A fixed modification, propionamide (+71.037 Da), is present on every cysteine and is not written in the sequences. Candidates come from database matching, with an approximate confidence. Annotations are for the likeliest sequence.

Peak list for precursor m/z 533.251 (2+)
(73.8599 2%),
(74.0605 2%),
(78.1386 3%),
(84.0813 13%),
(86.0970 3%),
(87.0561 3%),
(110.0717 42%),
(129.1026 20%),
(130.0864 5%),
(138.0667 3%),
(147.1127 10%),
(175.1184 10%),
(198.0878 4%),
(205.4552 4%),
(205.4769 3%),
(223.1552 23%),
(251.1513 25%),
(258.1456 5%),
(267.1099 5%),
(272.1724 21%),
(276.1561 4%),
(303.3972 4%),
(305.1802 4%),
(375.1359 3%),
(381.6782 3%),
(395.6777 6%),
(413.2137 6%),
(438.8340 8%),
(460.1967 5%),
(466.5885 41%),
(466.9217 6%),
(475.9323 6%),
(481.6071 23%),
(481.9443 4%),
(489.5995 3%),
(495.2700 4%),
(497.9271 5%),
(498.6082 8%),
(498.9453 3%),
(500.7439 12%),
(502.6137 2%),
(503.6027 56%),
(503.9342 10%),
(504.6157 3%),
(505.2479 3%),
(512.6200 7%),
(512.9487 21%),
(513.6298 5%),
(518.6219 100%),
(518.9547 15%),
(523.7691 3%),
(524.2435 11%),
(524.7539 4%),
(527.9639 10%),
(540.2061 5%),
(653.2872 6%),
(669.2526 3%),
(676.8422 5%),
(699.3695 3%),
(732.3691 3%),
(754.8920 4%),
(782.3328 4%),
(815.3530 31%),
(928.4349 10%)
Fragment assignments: imm(K-NH3) (84.0813); imm(L/I) (86.0970); imm(H) (110.0717); y1-H2O (129.1026); y1-NH3 (130.0864); y1 (147.1127); a2 (223.1552); b2 (251.1513); y2-H2O (258.1456); y2 (276.1561); b7²⁺ (395.6777); y3 (413.2137); b8²⁺ (460.1967); b5 (524.2435); b6 (653.2872); y7 (815.3530); y8 (928.4349)
Top hit: HLSGEEHEK - 99%
Mods: none; Formula: C44H68N14O17; Cleavages seen: 6 of 8; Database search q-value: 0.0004; Protein match: Ribosomal RNA processing protein 36 homolog (RRP36, Q96EU6); Taxon: Homo sapiens; Stretches of unproven order: S3-E5

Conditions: The sample originates from Homo sapiens. Sample conditions: material: anti-Flag immunoprecipitate from whole-cell lysate; extract: Flag affinity pull-down, SDS-PAGE gel bands. The digest was prepared with trypsin. Which instrument and fragmentation? Q Exactive HF and HCD.